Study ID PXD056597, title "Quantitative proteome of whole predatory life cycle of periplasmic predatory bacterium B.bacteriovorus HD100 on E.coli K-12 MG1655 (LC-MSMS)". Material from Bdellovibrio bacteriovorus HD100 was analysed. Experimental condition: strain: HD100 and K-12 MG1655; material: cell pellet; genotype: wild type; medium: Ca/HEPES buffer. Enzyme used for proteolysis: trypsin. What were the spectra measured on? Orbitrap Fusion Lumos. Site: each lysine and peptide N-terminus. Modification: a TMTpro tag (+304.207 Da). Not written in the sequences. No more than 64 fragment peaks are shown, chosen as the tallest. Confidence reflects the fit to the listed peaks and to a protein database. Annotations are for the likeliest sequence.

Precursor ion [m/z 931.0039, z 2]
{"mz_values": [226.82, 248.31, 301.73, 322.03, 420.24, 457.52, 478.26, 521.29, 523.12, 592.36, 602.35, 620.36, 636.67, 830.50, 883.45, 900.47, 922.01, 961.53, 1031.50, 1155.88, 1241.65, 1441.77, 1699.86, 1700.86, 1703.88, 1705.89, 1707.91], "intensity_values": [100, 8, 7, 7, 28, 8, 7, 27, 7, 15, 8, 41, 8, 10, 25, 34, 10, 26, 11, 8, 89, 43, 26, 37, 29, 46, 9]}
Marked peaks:
mz,ion
900.47,y7
1241.65,y10 +PLM
1441.77,y12 +TV
420.24,b1 +D
521.29,b2 +T
620.36,b3 +V
830.50,b5 +PL
961.53,b6 +M
883.45,y7-NH3
602.35,b3-H2O
592.36,a3
Peptide candidates: {"DTVPLMPPWLMTR": 0.90}
PTMs: only the fixed ones
Calculated mass: 1859.9962 Da
Precursor error: -1.6 ppm
Protein: HTTM domain-containing protein (Bd2874, Q6MJA7)
Protein's organism: Bdellovibrio bacteriovorus
Observed mass: 1859.993 Da